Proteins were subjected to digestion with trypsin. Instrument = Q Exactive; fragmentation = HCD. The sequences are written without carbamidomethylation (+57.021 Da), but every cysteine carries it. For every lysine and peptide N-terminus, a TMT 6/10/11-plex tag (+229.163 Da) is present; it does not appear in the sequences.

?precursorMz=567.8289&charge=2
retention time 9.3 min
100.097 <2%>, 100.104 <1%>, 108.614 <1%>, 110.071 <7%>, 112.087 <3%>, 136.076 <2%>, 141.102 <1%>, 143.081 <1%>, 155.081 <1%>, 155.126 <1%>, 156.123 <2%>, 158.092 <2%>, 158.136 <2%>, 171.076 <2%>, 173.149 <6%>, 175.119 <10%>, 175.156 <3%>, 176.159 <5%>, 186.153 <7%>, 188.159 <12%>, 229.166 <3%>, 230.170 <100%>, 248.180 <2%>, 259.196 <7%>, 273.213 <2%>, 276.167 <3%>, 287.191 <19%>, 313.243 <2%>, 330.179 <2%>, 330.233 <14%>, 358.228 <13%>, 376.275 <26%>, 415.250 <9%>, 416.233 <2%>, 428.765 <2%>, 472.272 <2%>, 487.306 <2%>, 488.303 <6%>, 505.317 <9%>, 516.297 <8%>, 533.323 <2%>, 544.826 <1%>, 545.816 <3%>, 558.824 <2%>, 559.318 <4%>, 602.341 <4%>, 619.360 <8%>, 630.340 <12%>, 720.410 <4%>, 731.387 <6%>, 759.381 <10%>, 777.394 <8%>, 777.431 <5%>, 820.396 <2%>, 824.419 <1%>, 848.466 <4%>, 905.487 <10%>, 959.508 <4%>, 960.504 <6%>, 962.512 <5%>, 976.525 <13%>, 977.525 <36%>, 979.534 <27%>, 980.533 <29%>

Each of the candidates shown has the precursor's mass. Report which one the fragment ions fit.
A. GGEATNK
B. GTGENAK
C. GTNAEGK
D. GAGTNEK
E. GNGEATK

Choice D (GAGTNEK). The b and y ion matches total 4 for A, 4 for B, 4 for C, 12 for D and 4 for E.

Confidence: almost certain
What each peak is:
- y1, 376.275
- y2, 505.317
- y3, 619.360
- y4, 720.410
- y5, 777.431
- y6, 848.466
- b1, 287.191
- b2, 358.228
- b3, 415.250
- b4, 516.297
- b5, 630.340
- b6, 759.381
- y2-H2O, 487.306
- a1, 259.196
- a2, 330.233
- a4, 488.303
- a5, 602.341
- a6, 731.387
- prec-H2O^2+, 558.824
- prec-NH3^2+, 559.318
- intact tag, 230.170